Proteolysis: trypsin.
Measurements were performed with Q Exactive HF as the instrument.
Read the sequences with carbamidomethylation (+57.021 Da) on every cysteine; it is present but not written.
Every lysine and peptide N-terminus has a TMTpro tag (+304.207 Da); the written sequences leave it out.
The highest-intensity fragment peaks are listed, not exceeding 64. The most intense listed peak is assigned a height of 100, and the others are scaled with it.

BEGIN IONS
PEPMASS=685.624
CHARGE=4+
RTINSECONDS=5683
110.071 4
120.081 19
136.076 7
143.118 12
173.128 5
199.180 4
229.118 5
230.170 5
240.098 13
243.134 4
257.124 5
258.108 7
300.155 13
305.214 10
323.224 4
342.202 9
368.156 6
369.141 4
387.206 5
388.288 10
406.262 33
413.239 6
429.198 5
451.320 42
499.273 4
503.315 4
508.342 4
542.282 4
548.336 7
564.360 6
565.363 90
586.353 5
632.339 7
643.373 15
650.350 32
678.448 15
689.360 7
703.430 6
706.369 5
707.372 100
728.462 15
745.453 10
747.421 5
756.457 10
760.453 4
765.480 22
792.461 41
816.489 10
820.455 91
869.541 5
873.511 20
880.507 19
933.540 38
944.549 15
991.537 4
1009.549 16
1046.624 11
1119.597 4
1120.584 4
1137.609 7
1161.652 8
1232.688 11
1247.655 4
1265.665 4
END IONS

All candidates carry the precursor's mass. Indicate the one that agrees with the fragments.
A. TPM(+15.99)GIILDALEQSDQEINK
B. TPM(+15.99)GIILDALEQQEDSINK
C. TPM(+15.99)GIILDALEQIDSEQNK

Answer: B

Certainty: almost certain, 99%
Fragment ions:
229.118,int(LD)
240.098,int(EQ-H2O)
243.134,int(LE)
257.124,int(QQ)
258.108,int(EQ)
300.155,int(LDA)
305.214,whole tag
342.202,int(ILD)
406.262,b1
413.239,int(ILDA)
429.198,int(DALE)
451.320,y1
503.315,b2
548.336,y2-NH3
565.363,y2
586.353,b3-CH4SO
632.339,b3-H2O
643.373,b4-CH4SO
650.350,b3
678.448,y3
689.360,b4-H2O
707.372,b4
756.457,b5-CH4SO
765.480,y4
792.461,a5
820.455,b5
869.541,b6-CH4SO
880.507,y5
933.540,b6
991.537,y6-H2O
1009.549,y6
1046.624,b7
1119.597,y7-H2O
1120.584,y7-NH3
1137.609,y7
1161.652,b8
1232.688,b9
1247.655,y8-H2O
1265.665,y8